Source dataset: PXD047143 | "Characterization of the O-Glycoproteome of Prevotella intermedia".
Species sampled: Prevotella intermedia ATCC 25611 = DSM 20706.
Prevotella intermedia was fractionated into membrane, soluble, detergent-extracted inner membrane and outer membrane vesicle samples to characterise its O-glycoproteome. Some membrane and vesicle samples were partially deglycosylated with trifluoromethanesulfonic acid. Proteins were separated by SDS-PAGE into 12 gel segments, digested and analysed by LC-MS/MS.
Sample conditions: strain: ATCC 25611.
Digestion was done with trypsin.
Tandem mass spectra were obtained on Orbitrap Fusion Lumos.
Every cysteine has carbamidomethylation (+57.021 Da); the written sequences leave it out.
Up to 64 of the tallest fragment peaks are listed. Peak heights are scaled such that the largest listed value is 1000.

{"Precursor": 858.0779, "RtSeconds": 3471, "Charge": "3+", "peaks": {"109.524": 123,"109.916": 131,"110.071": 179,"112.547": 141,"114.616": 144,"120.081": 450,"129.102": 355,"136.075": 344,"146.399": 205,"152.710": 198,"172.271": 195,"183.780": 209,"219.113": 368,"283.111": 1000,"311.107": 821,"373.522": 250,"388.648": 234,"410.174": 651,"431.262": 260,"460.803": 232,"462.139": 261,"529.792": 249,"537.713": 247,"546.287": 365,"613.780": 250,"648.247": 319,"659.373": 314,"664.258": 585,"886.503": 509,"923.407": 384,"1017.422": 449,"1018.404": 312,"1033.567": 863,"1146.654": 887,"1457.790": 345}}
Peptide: M[Oxidation]YVDEM[Oxidation]HFQNVIFNLLDNAVK
Confidence: high
Modified residues: oxidation on M1 and oxidation on M6; Formula: C115H174N28O35S2; Precursor mass error: -0.7 ppm; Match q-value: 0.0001
Annotated peaks: 283.111 a2, 1146.654 y10, 1033.567 y9, 311.107 b2, 410.174 b3, 664.258 b10^2+, 886.503 y8, 120.081 immonium F, 546.287 y5, 129.102 y1-H2O, 136.075 immonium Y, 659.373 y6, 431.262 y4, 110.071 immonium H